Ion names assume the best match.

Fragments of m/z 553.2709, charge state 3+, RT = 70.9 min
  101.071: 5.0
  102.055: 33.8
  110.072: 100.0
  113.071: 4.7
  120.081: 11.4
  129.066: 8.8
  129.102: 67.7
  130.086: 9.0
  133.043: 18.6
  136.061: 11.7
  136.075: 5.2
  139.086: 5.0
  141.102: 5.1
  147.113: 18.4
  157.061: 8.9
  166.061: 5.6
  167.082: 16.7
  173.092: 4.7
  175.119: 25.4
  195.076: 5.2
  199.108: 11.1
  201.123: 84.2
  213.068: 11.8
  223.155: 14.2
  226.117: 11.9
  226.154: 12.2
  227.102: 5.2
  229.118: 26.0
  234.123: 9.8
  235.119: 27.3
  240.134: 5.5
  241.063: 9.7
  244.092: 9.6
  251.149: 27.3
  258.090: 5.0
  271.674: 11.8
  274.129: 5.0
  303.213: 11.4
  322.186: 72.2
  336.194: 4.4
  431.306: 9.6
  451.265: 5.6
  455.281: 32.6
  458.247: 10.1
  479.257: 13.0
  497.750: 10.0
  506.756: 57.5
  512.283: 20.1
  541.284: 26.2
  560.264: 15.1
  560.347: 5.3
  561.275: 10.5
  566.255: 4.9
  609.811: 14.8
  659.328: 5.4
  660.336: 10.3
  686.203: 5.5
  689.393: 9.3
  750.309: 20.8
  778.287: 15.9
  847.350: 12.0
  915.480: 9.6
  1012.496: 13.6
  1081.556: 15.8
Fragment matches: 110.072 [imm(H)], 201.123 [a2], 129.102 [y1-H2O], 102.055 [imm(E)], 541.284 [y9-H3PO4++], 229.118 [b2], 147.113 [y1], 1081.556 [y9-H3PO4], 609.811 [y10-H3PO4++], 479.257 [b4], 271.674 [y4-H2O++], 303.213 [y2], 458.247 [y7++], 915.480 [y7], 431.306 [y3], 689.393 [y5], 130.086 [y1-NH3], 451.265 [a4], 240.134 [b4++], 560.347 [y4], 336.194 [y5-H2O++]
Best hit: DLLHPS[Phospho]PEEEKRK
P(correct): 99%
PTMs: phosphorylation on S6; Elemental formula: C68H113N20O26P; Error: +2.2 ppm; Intensity explained: 45%; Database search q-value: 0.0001; Precursor neutral mass: 1656.791 Da; Order taken from the database: D1-L2, L3-H4, P5-S6, P7-E8

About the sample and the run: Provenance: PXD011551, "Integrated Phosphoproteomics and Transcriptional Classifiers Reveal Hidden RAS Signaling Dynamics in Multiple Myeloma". Organism(s): Homo sapiens. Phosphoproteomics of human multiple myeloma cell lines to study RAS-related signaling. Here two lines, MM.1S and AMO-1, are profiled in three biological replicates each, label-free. Sample conditions: health: multiple myeloma; strain: AMO-1; extract: phosphopeptide enrichment (Fe3+-IMAC). The protein sample was treated with trypsin for digestion. Spectra were recorded on Q Exactive Plus using HCD fragmentation.